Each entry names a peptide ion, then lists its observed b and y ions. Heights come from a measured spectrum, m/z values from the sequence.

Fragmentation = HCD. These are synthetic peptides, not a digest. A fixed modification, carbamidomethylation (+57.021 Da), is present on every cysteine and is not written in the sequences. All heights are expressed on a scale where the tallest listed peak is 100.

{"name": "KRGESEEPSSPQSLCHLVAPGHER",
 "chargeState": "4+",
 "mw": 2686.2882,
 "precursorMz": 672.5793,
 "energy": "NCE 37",
 "MZ": [175.119, 199.103, 221.114, 285.203, 298.151, 304.162, 333.670, 344.175, 363.172, 408.696, 438.209, 441.220, 457.222, 471.267, 498.242, 500.738, 508.275, 534.272, 544.254, 558.299, 588.291, 595.295, 644.833, 666.332, 687.342, 688.349, 700.326, 752.378, 756.868, 765.400, 800.904, 816.385, 836.883, 844.420, 878.484, 887.936, 905.413, 913.437, 936.463, 1000.469, 1015.543, 1087.501, 1175.574, 1288.658, 1375.690, 1600.801],
 "RelativeIntensity": [17, 4, 1, 4, 9, 5, 3, 8, 3, 20, 2, 5, 15, 10, 13, 6, 9, 5, 4, 7, 7, 100, 2, 86, 37, 28, 1, 6, 2, 76, 50, 80, 2, 14, 40, 9, 2, 2, 14, 4, 25, 6, 19, 5, 11, 1],
 "label": ["y1", "y5 3+", "y3 2+", "b2", "y5 2+", "y2", "y6 2+", "b6 2+", "b10 3+", "b7 2+", "b12 3+", "y3", "b8 2+", "b4", "y4", "b9 2+", "y9 2+", "y14 3+", "b10 2+", "b5", "y10 2+", "y5", "y11 2+", "y6", "b6", "y12 2+", "b13 2+", "y13 2+", "b14 2+", "y7", "y14 2+", "b7", "b15 2+", "y15 2+", "y8", "y16 2+", "b16 2+", "b8", "y17 2+", "b9", "y9", "b10", "y10", "y11", "y12", "y14"]}

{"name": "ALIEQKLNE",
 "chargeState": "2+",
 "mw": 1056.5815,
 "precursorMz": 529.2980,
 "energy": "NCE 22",
 "MZ": [148.060, 185.128, 262.103, 298.213, 375.187, 380.695, 427.255, 437.237, 455.771, 493.779, 503.282, 555.314, 631.341, 683.409, 760.384, 796.493, 873.468, 910.536],
 "RelativeIntensity": [10, 58, 19, 28, 1, 1, 11, 100, 7, 10, 10, 6, 34, 4, 84, 18, 86, 12],
 "label": ["y1", "b2", "y2", "b3", "y3", "y6 2+", "b4", "y7 2+", "b8 2+", "y8 2+", "y4", "b5", "y5", "b6", "y6", "b7", "y7", "b8"]}

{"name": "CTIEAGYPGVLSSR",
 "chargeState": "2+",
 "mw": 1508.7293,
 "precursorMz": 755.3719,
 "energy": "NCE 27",
 "MZ": [175.119, 262.086, 262.151, 349.183, 375.170, 462.267, 504.212, 575.249, 632.271, 715.410, 795.334, 878.473, 935.495, 1006.532, 1135.574, 1248.658],
 "RelativeIntensity": [3, 31, 3, 8, 21, 10, 21, 8, 5, 100, 5, 15, 62, 44, 46, 18],
 "label": ["y1", "b2", "y2", "y3", "b3", "y4", "b4", "b5", "b6", "y7", "b7", "y8", "y9", "y10", "y11", "y12"]}

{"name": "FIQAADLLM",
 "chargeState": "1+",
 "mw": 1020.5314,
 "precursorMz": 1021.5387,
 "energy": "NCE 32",
 "MZ": [150.058, 261.160, 263.142, 389.218, 460.255, 531.293, 646.320, 759.404, 872.488],
 "RelativeIntensity": [1, 47, 4, 100, 47, 18, 60, 23, 3],
 "label": ["y1", "b2", "y2", "b3", "b4", "b5", "b6", "b7", "b8"]}

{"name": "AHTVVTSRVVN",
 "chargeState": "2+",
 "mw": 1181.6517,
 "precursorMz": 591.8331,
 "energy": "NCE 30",
 "MZ": [133.061, 209.103, 310.151, 409.219, 426.738, 476.272, 508.288, 525.806, 556.315, 574.331, 675.378, 774.447, 873.515, 974.563],
 "RelativeIntensity": [3, 100, 27, 7, 5, 6, 7, 11, 11, 19, 18, 34, 35, 72],
 "label": ["y1", "b2", "b3", "b4", "b8 2+", "b9 2+", "b5", "b10 2+", "y10 2+", "y5", "y6", "y7", "y8", "y9"]}

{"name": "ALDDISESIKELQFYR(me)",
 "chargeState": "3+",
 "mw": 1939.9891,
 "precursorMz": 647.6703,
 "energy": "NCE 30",
 "MZ": [185.128, 189.135, 300.155, 352.198, 415.182, 499.266, 599.335, 627.325, 663.856, 707.372, 740.409, 763.914, 821.428, 869.452, 878.941, 935.483, 997.547, 1110.631, 1197.663, 1326.705, 1413.737],
 "RelativeIntensity": [23, 6, 6, 3, 8, 11, 10, 9, 6, 40, 10, 20, 25, 19, 100, 5, 19, 3, 6, 3, 3],
 "label": ["b2", "y1", "b3", "y2", "b4", "y3", "y9 2+", "y4", "y10 2+", "y11 2+", "y5", "y12 2+", "y13 2+", "y6", "y14 2+", "y15 2+", "y7", "y8", "y9", "y10", "y11"]}

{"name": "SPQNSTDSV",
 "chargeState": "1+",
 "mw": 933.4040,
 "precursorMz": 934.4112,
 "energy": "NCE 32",
 "MZ": [185.092, 205.118, 313.151, 320.145, 421.193, 427.194, 508.225, 514.226, 615.273, 622.268, 730.300, 750.326, 817.332, 847.379],
 "RelativeIntensity": [29, 8, 33, 4, 6, 100, 5, 50, 11, 11, 45, 7, 12, 28],
 "label": ["b2", "y2", "b3", "y3", "y4", "b4", "y5", "b5", "b6", "y6", "b7", "y7", "b8", "y8"]}

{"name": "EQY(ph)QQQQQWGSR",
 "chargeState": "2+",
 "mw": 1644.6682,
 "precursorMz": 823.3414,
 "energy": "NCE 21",
 "MZ": [175.119, 258.108, 262.151, 319.172, 501.138, 505.252, 629.197, 633.310, 694.791, 757.255, 758.820, 761.369, 885.314, 889.427, 1013.372, 1017.486, 1141.431, 1145.545, 1327.510, 1384.532, 1388.574, 1471.564],
 "RelativeIntensity": [16, 10, 15, 100, 12, 78, 10, 56, 28, 9, 3, 61, 12, 45, 13, 37, 15, 27, 19, 2, 18, 5],
 "label": ["y1", "b2", "y2", "y3", "b3", "y4", "b4", "y5", "y10 2+", "b5", "y11 2+", "y6", "b6", "y7", "b7", "y8", "b8", "y9", "b9", "b10", "y10", "b11"]}

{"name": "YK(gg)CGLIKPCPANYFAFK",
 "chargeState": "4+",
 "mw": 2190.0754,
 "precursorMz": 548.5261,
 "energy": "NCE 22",
 "MZ": [136.074, 147.113, 256.647, 294.181, 338.179, 365.218, 368.676, 395.200, 406.208, 412.207, 425.218, 444.558, 468.237, 479.245, 506.251, 512.287, 537.792, 542.622, 560.606, 607.787, 617.807, 623.261, 666.334, 671.834, 675.350, 701.852, 728.376, 736.345, 758.874, 789.393, 813.429, 840.405, 849.429, 860.430, 957.483],
 "RelativeIntensity": [10, 3, 1, 4, 3, 9, 4, 2, 3, 11, 2, 5, 5, 4, 3, 19, 1, 3, 2, 2, 100, 2, 2, 2, 20, 16, 6, 5, 18, 59, 1, 3, 8, 4, 1],
 "label": ["imm Y", "y1", "y4 2+", "y2", "y5 2+", "y3", "b5 2+", "y6 2+", "b2", "b9 3+", "b6 2+", "b10 3+", "b11 3+", "y8 2+", "b12 3+", "y4", "b8 2+", "y14 3+", "b13 3+", "y10 2+", "b9 2+", "b4", "b10 2+", "y11 2+", "y5", "b11 2+", "y12 2+", "b5", "b12 2+", "y6", "y14 2+", "b13 2+", "b6", "y7", "y8"]}

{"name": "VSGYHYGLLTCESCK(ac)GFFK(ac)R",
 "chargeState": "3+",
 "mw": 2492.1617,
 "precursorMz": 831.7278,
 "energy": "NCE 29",
 "MZ": [175.119, 187.108, 345.224, 433.748, 492.293, 513.763, 544.251, 546.280, 557.279, 639.361, 696.383, 707.315, 764.336, 866.488, 877.420, 990.504, 1026.519, 1091.552, 1113.551, 1242.594, 1380.625, 1402.624, 1467.657, 1503.672],
 "RelativeIntensity": [20, 1, 14, 6, 29, 8, 8, 1, 5, 19, 100, 8, 7, 39, 26, 22, 25, 10, 31, 16, 5, 4, 5, 2],
 "label": ["y1", "b2", "y2", "y6 2+", "y3", "y7 2+", "b5", "b10 2+", "y8 2+", "y4", "y5", "b6", "b7", "y6", "b8", "b9", "y7", "b10", "y8", "y9", "b12", "y10", "b13", "y11"]}

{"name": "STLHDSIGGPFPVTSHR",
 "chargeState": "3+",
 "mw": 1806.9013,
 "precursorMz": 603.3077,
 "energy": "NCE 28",
 "MZ": [175.119, 348.693, 399.210, 434.712, 439.230, 470.754, 483.238, 499.264, 500.258, 527.775, 554.257, 556.772, 599.326, 641.289, 696.379, 753.876, 754.373, 811.394, 843.447, 868.416, 940.500, 1112.537],
 "RelativeIntensity": [4, 45, 5, 3, 2, 7, 13, 2, 25, 2, 3, 4, 14, 4, 100, 4, 9, 8, 9, 47, 3, 17],
 "label": ["y1", "y6 2+", "y3", "b9 2+", "b4", "y8 2+", "b10 2+", "y9 2+", "y4", "y10 2+", "b5", "b11 2+", "y5", "b6", "y6", "y14 2+", "b7", "b8", "y7", "b9", "y8", "b11"]}

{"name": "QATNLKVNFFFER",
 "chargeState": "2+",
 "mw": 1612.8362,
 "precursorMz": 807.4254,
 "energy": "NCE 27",
 "MZ": [175.119, 200.103, 528.278, 598.298, 707.878, 743.396, 745.367, 755.441, 859.410, 958.478, 1086.573, 1199.657, 1313.700, 1414.748],
 "RelativeIntensity": [22, 22, 11, 11, 56, 22, 22, 11, 78, 100, 89, 33, 22, 22],
 "label": ["y1", "b2", "b5", "y4", "y11 2+", "y12 2+", "y5", "b7", "y6", "y7", "y8", "y9", "y10", "y11"]}

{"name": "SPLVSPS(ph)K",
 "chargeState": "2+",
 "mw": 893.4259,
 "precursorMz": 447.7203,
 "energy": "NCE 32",
 "MZ": [147.113, 185.092, 298.176, 397.245, 411.164, 498.196, 597.264],
 "RelativeIntensity": [83, 100, 65, 22, 6, 10, 6],
 "label": ["y1", "b2", "b3", "b4", "y3", "y4", "y5"]}

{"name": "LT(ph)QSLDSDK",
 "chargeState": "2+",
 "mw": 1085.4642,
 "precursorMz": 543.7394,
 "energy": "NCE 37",
 "MZ": [147.113, 262.140, 289.145, 295.105, 349.172, 464.199, 577.283, 664.315, 792.373],
 "RelativeIntensity": [30, 21, 2, 6, 78, 76, 42, 100, 20],
 "label": ["y1", "y2", "y5 2+", "b2", "y3", "y4", "y5", "y6", "y7"]}